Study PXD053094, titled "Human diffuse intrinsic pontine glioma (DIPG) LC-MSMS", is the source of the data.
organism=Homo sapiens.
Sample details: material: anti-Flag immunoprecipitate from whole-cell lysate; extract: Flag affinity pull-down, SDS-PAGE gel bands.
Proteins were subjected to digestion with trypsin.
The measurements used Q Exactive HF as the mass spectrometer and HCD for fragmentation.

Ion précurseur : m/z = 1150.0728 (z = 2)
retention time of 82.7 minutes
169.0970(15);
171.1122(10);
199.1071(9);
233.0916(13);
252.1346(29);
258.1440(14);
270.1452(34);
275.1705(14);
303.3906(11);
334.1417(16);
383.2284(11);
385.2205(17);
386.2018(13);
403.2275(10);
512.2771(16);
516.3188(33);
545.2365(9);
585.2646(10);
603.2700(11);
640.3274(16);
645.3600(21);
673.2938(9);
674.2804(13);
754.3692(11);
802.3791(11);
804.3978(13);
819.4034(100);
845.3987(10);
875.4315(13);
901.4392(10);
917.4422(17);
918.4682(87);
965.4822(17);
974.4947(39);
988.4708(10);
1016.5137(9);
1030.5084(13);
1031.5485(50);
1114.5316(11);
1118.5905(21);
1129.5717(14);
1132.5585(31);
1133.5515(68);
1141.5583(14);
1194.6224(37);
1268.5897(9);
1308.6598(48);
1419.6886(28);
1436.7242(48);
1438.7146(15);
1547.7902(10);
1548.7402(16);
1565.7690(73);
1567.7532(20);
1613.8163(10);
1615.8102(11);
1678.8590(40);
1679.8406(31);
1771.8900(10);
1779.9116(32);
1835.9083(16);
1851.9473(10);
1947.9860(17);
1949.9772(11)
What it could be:
1. YSTPATLEQNYIVC(pam)ELQQK (0.99)
Molecular formula: C101H159N25O34S
Precursor error: +4.7 ppm
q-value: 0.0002
Species: Homo sapiens
What each peak is: 169.10 PA internal | 171.11 TP-28 internal | 199.11 TP internal | 233.09 b2-18 | 252.13 TPA-18 internal | 258.14 y2-17 | 270.15 TPA internal | 275.17 y2 | 334.14 b3-18 | 383.23 PATL internal | 385.22 y3-18 | 386.20 y3-17 | 403.23 y3 | 516.32 y4 | 545.24 C(pam)ELQ internal | 603.27 b6-18 | 640.33 PATLEQ internal | 645.36 y5 | 802.38 y6-17 | 819.40 y6 | 845.40 b8-18 | 901.44 y7-17 | 917.44 y15-17(2+) | 918.47 y7 | 965.48 y16-18(2+) | 974.49 y16(2+) | 1016.51 y17-17(2+) | 1031.55 y8 | 1141.56 precursor-17(2+) | 1194.62 y9 | 1268.59 b11 | 1308.66 y10 | 1419.69 y11-17 | 1436.72 y11 | 1548.74 y12-17 | 1565.77 y12 | 1678.86 y13 | 1779.91 y14 | 1947.99 y16